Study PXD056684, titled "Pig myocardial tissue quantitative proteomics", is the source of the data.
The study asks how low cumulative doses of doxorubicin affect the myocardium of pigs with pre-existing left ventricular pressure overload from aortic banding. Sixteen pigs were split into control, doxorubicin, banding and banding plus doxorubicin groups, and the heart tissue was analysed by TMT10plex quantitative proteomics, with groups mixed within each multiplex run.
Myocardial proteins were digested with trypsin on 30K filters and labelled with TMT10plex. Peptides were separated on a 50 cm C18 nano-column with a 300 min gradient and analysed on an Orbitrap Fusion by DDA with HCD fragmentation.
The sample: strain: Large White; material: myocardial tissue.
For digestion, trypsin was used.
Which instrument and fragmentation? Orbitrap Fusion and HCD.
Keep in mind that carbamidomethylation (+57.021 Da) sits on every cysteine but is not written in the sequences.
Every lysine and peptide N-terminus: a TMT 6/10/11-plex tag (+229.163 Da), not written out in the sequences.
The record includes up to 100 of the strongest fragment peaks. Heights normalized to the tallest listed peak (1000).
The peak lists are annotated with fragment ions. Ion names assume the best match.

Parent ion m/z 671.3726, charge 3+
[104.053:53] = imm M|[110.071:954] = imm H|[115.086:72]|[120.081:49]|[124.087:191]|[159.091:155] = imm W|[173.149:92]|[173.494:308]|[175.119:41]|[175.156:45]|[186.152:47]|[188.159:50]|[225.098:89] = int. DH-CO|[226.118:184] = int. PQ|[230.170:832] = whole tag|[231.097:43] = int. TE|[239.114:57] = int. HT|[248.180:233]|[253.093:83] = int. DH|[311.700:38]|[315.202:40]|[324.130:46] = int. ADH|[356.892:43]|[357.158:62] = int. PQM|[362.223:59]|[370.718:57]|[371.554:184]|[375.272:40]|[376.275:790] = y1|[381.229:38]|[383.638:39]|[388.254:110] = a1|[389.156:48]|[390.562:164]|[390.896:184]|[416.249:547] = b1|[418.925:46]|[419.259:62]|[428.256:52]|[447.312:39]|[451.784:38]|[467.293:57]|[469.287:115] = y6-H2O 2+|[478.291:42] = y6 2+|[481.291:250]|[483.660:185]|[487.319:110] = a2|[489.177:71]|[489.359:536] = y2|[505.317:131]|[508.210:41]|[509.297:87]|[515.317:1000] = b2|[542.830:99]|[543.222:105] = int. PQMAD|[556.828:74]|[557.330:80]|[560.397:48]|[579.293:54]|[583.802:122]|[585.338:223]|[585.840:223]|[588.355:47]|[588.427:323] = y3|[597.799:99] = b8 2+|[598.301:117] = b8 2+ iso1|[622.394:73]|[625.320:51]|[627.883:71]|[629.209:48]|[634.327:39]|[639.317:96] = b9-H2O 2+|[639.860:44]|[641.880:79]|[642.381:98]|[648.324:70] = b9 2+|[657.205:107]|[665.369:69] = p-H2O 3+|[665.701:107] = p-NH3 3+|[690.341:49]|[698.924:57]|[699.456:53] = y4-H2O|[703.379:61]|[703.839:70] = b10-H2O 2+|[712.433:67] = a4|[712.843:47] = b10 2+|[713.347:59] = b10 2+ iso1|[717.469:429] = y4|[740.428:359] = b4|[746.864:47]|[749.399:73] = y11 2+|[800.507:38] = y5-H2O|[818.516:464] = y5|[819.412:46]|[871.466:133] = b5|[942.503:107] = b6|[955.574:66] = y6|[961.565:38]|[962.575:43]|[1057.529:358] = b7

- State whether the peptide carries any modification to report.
  Negative.

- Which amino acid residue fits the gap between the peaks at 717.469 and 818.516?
  The gap equals 101.047 and corresponds to threonine (T), which has a residue mass of 101.048.

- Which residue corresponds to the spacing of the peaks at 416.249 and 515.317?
  The difference is 99.068, which corresponds to valine (V), residue mass 99.068.

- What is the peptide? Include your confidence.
  WVPQMADHTEVLK - 99%

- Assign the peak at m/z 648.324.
  m/z 648.324: b9 2+, the first 9 residues (WVPQMADHT), charge 2+.

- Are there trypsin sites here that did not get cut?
  Zero.

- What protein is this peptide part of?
  hydroxymethylglutaryl-CoA lyase (HMGCL, I3LIL5), residues 129 to 141; the same sequence is also encoded elsewhere (other genes: 2).

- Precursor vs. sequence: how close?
  m/z (calc) = 671.3728; error = -0.3 ppm.